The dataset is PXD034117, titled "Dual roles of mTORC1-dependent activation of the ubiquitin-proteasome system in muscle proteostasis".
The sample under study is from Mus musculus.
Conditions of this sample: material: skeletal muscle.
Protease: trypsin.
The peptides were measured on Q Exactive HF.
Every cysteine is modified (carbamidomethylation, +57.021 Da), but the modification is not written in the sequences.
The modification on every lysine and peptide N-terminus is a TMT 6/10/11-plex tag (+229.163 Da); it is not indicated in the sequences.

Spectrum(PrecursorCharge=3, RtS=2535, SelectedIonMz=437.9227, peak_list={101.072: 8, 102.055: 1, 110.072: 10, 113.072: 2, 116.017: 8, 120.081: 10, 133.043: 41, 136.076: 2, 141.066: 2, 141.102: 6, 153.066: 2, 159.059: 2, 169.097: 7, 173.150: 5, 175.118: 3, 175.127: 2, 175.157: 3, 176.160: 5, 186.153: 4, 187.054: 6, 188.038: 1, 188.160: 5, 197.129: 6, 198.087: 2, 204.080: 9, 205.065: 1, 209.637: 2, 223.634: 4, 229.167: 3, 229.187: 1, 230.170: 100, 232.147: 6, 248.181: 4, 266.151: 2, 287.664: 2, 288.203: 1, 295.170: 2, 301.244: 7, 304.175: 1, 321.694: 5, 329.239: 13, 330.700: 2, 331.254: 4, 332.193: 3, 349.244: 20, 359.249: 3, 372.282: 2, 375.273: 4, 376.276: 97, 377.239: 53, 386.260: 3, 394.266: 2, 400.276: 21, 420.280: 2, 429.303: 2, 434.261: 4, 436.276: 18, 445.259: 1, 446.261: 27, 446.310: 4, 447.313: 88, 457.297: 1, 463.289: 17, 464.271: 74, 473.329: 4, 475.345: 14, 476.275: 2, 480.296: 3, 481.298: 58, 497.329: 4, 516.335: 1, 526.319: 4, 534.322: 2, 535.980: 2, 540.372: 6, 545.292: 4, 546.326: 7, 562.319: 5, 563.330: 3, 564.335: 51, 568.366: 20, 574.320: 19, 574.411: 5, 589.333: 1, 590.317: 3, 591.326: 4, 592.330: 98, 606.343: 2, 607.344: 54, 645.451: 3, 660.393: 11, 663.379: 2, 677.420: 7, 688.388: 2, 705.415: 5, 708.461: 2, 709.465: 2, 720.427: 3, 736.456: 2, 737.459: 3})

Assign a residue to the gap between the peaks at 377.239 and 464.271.
Peak-to-peak difference 87.032; matches serine (S), residue mass 87.032.

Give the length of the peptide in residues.
A total of 7 residues.

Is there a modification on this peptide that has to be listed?
Modifications to report: none.

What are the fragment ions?
| m/z | ion |
|---|---|
| 376.276 | y1+ +K |
| 447.313 | y2+ +A |
| 607.344 | y3+ +C |
| 304.175 | y3++ |
| 720.427 | y4+ +I |
| 377.239 | b1+ +F |
| 464.271 | b2+ +S |
| 592.330 | b3+ +Q |
| 705.415 | b4+ +I |
| 359.249 | y1-NH3+ |
| 429.303 | y2-H2O+ |
| 589.333 | y3-H2O+ |
| 590.317 | y3-NH3+ |
| 446.261 | b2-H2O+ |
| 574.320 | b3-H2O+ |
| 688.388 | b4-NH3+ |
| 349.244 | a1+ |
| 436.276 | a2+ |
| 564.335 | a3+ |
| 677.420 | a4+ |
| 101.072 | immonium Q |
| 120.081 | immonium F |
| 133.043 | immonium C(cam) |
| 230.170 | whole tag |

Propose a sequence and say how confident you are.
FSQICAK
Match confidence: 99%

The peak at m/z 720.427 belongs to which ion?
m/z 720.427 is due to y4+, that is, the last 4 residues (ICAK), charge 1+.